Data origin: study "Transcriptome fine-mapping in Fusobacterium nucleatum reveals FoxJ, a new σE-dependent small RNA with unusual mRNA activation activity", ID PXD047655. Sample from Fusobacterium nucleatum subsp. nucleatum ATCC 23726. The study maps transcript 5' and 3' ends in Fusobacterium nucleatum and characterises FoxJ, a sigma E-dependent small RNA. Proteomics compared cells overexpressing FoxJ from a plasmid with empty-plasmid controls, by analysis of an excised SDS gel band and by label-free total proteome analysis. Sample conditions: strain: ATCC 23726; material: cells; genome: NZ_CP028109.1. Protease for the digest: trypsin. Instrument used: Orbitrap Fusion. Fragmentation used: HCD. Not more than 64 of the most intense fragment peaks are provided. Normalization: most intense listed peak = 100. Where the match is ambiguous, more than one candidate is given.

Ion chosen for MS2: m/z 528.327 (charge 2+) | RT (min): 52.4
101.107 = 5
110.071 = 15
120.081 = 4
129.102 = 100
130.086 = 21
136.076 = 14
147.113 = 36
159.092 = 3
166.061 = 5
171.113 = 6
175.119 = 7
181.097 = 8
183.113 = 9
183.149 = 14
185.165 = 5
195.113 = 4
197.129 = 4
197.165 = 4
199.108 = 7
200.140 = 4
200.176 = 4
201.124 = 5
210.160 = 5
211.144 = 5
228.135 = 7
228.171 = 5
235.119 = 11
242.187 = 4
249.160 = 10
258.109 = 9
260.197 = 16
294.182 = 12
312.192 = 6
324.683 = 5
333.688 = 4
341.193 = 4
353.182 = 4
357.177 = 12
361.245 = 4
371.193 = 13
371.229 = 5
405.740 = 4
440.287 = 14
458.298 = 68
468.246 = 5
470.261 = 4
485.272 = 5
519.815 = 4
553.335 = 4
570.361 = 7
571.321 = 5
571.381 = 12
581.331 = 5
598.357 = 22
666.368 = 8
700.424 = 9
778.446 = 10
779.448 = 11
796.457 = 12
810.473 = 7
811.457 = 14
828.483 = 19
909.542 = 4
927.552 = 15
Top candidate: KVQEIPTIK
Assignment confidence: 99%
Chemical formula: C48H86N12O14
Calculated mass: 1054.6386 Da
Explained intensity: 77%
Backbone bonds with an ion: 8 of 8
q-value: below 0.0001
Source protein: DNA ligase (ligA, D5RFL1)
Residues: 673-681
Taxon: Fusobacterium nucleatum
Identified fragments:
- 101.11: a1
- 129.10: y1-H2O
- 130.09: y1-NH3
- 147.11: y1
- 171.11: internal PT-CO
- 181.10: internal PT-H2O
- 199.11: internal PT
- 200.14: internal VQ-CO
- 200.18: a2
- 210.16: b2-H2O
- 211.14: b2-NH3
- 228.14: internal VQ
- 228.17: b2
- 242.19: y2-H2O
- 258.11: internal QE
- 260.20: y2
- 294.18: internal IPT-H2O
- 312.19: internal IPT
- 353.18: internal QEI-H2O
- 357.18: internal VQE
- 361.25: y3
- 371.19: internal QEI
- 405.74: y7-H2O^2+
- 440.29: y4-H2O
- 458.30: y4
- 468.25: b4-NH3
- 470.26: internal VQEI
- 485.27: b4
- 519.82: precursor-NH3^2+
- 570.36: a5
- 571.38: y5
- 581.33: b5-NH3
- 598.36: b5
- 700.42: y6
- 778.45: b7-H2O
- 796.46: b7
- 810.47: y7-H2O
- 811.46: y7-NH3
- 828.48: y7
- 909.54: b8
- 927.55: y8